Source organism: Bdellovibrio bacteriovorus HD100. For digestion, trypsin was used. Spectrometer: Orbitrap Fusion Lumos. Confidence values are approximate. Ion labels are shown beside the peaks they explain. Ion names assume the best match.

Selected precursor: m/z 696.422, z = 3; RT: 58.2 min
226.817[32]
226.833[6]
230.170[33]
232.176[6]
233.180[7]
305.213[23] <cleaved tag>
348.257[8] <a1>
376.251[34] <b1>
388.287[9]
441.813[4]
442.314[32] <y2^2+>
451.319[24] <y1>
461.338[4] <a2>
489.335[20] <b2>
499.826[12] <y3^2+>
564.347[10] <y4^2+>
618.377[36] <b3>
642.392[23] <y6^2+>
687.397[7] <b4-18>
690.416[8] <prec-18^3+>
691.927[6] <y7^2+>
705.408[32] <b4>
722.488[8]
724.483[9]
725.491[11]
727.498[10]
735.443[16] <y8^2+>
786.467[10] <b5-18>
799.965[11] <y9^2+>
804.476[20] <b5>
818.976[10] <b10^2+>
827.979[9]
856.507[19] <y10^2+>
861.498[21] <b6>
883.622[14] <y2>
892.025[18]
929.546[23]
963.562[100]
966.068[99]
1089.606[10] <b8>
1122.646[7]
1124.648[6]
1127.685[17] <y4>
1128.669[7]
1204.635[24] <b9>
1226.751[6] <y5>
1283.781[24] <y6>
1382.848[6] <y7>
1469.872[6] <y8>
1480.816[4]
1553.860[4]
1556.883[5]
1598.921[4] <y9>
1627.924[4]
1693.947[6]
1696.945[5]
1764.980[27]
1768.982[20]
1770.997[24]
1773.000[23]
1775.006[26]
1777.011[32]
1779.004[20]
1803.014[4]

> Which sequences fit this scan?
[TMTpro]-ALESVGVEDK[TMTpro]K[TMTpro]
Assignment confidence: 99%
Competing matches: none

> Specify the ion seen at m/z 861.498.
mz=861.498; ion=b6; description=the first 6 residues (ALESVG), charge 1+